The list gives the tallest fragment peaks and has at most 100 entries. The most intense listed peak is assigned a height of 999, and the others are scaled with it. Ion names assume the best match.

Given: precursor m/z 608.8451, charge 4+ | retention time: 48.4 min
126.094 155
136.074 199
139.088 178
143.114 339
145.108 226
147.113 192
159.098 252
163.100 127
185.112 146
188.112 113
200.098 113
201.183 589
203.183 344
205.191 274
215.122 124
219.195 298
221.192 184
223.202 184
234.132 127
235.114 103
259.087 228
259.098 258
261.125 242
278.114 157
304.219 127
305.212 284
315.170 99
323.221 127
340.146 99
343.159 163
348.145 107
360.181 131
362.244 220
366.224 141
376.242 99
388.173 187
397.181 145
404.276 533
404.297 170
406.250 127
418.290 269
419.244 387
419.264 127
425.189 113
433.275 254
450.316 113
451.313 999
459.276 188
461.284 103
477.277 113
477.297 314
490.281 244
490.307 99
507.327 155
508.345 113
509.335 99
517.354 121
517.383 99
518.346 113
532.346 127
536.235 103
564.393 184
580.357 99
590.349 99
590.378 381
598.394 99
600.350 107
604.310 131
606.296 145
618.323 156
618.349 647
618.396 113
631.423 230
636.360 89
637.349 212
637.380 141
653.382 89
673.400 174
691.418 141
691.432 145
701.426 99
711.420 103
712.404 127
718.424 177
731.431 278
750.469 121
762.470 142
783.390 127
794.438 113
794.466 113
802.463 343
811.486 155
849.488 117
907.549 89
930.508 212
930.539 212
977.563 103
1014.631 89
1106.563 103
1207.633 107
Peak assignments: y1 451.313 | y2 598.394 | y4 811.486 | y4++ 406.250 | b2 477.297 | b3 590.378 | b4 691.432 | b5 762.470 | b6 849.488 | b8 977.563 | y4-NH3 794.466 | y5-NH3 907.549 | intact tag 305.212
Hits:
1. (+304.21)-TALTASAGAAFQNIVNFK(+304.21) - very high, 99%
Mods: an iTRAQ 8-plex tag on the N-terminus and an iTRAQ 8-plex tag on K18
Bonds covered: 9 of 17
Organism: Felis catus
Observed mass: 2431.351 Da

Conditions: Sample origin: Felis catus. The sample: time: 7 days post-infection. The protein sample was treated with trypsin for digestion. The mass spectrometer was TripleTOF 5600.